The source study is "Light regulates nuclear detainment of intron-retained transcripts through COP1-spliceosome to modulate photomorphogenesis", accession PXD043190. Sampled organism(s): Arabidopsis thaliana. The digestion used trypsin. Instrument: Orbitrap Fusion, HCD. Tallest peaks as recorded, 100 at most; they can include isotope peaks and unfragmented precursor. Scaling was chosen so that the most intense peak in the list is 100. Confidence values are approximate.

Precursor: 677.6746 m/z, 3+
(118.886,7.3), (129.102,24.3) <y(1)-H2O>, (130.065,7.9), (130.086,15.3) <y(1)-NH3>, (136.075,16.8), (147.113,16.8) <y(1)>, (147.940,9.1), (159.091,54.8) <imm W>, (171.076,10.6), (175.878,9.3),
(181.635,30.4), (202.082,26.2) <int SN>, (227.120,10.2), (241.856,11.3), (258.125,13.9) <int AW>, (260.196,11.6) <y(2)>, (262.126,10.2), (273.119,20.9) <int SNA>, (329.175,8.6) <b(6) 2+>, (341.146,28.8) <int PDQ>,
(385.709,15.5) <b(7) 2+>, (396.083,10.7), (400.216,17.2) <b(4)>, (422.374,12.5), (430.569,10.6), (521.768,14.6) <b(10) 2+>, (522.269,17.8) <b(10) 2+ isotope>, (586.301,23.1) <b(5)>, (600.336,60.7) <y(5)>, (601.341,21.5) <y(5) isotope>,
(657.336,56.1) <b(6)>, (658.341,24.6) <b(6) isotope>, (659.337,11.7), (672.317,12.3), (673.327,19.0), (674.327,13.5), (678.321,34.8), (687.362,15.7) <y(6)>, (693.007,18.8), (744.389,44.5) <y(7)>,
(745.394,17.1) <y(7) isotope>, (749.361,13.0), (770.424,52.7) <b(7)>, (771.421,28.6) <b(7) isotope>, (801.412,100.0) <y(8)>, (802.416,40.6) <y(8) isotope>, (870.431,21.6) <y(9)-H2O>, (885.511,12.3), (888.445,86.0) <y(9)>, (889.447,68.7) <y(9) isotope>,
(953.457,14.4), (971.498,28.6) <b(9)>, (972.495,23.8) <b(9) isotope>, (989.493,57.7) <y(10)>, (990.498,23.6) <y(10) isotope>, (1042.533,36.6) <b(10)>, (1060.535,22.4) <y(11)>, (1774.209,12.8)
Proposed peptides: {"KEAAWAISNATSGGSPDQIK": "confident"}
Mods: none; Chemical formula: C87H139N25O31; Calculated mass: 2030.0069 Da; Matched intensity: 78%; Backbone bonds with an ion: 13 of 19; Measured neutral mass: 2030.002 Da; Residues the ladder does not order: K1-A4, S8-N9, P16-Q18